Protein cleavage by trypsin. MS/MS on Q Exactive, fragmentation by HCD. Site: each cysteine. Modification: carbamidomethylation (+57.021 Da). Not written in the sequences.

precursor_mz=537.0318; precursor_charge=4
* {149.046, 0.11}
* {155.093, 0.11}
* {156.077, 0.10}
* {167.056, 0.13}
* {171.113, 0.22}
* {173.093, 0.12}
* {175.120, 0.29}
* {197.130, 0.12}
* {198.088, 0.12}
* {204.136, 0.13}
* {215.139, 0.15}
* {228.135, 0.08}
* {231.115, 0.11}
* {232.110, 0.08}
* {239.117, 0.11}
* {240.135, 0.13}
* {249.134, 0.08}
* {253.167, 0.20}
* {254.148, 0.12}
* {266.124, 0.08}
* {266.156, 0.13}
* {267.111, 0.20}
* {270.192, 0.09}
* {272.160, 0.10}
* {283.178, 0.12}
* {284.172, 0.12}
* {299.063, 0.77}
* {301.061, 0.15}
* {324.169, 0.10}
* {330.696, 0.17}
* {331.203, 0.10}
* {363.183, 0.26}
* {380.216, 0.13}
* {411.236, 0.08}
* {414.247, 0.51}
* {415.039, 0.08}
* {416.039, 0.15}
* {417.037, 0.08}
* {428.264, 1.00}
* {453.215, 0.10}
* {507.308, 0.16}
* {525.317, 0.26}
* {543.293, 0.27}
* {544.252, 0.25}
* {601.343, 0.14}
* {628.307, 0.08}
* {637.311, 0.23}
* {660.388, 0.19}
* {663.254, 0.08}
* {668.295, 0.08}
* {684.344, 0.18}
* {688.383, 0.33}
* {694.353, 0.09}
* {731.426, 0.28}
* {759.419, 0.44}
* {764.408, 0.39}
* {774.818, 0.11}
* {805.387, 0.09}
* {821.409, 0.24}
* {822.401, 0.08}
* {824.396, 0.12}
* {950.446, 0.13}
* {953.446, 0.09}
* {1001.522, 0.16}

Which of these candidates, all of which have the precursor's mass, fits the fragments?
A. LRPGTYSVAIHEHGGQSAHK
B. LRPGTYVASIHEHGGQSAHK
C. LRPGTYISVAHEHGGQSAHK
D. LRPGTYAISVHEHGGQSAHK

D, i.e. LRPGTYAISVHEHGGQSAHK. Looking at matched b and y ions, we get 8 for A, 8 for B, 8 for C and 11 for D.

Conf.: 0.99
Ions assigned: {"759.419": "b(7)", "688.383": "b(6)", "175.120": "b(3)-H2O 2+", "731.426": "a(7)", "525.317": "b(5)", "544.252": "y(10) 2+", "821.409": "y(8)", "637.311": "y(12) 2+", "253.167": "b(2)-NH3", "660.388": "a(6)", "684.344": "y(7)", "507.308": "b(5)-H2O", "380.216": "b(7) 2+", "950.446": "y(9)", "284.172": "y(2)", "324.169": "int. SVH", "272.160": "int. AIS", "453.215": "int. SVHE", "270.192": "b(2)", "628.307": "y(12)-H2O 2+"}